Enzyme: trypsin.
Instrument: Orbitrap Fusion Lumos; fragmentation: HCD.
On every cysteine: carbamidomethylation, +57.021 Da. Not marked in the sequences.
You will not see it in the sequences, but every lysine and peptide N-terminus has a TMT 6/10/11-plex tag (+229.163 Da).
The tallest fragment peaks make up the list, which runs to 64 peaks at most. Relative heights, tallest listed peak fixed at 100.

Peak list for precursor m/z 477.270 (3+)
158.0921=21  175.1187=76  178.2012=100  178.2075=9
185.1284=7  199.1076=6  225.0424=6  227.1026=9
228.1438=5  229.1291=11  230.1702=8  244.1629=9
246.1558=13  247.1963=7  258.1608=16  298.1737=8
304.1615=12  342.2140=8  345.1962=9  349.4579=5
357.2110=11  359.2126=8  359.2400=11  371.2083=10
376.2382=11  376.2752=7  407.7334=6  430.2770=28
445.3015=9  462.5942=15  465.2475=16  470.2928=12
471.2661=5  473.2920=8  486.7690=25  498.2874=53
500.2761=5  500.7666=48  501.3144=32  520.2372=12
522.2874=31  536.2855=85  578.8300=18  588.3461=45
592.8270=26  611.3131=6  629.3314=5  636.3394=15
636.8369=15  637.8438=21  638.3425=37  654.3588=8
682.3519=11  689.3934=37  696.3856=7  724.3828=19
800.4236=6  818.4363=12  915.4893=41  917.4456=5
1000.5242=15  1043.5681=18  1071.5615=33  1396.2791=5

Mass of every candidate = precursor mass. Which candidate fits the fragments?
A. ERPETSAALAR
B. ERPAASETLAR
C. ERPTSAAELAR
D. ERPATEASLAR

A = ERPETSAALAR. Compare the matched b and y ions: 18 for A, 10 for B, 11 for C and 10 for D.

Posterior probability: 0.99
Assignments: [(158.0921, "y1-NH3"), (175.1187, "y1"), (185.1284, "int. AL"), (199.1076, "int. PE-CO"), (227.1026, "int. PE"), (228.1438, "y2-H2O"), (229.1291, "y2-NH3"), (230.1702, "tag ion"), (246.1558, "y2"), (258.1608, "b2++"), (298.1737, "b3-NH3++"), (342.2140, "y3-NH3"), (359.2126, "b1"), (359.2400, "y3"), (371.2083, "b4++"), (430.2770, "y4"), (465.2475, "b6++"), (471.2661, "precursor-H2O+++"), (498.2874, "b2-NH3"), (500.7666, "b7++"), (501.3144, "y5"), (536.2855, "b8++"), (588.3461, "y6"), (592.8270, "b9++"), (689.3934, "y7"), (724.3828, "b4-NH3"), (800.4236, "y8-H2O"), (818.4363, "y8"), (915.4893, "y9"), (1000.5242, "b7"), (1043.5681, "a8"), (1071.5615, "b8")]